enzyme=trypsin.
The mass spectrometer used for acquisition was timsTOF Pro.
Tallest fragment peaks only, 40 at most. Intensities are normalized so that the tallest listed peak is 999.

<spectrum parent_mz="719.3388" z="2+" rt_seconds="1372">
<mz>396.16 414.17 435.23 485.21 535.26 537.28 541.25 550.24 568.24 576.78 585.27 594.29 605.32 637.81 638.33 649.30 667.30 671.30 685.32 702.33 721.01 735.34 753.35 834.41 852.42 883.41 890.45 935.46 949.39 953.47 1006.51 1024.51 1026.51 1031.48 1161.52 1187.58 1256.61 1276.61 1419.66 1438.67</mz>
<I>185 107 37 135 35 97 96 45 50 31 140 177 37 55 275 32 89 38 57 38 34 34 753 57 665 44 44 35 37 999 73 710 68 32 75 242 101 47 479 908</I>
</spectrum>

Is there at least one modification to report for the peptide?
No modifications to list.

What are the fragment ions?
- y4, 537.28
- y5, 638.33
- y6, 753.35
- y7, 852.42
- y8, 953.47
- y9, 1024.51
- y10, 1187.58
- y10++, 594.29
- y11++, 637.81
- b3, 414.17
- b6, 685.32
- y6-H2O, 735.34
- y7-H2O, 834.41
- y8-H2O, 935.46
- y9-H2O, 1006.51
- b3-H2O, 396.16
- b5-H2O, 568.24
- b6-H2O, 667.30
- internal YATV, 435.23

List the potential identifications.
YSYATVDTFNTR
Match confidence: 0.99

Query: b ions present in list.
b3 and b6.

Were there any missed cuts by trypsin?
No.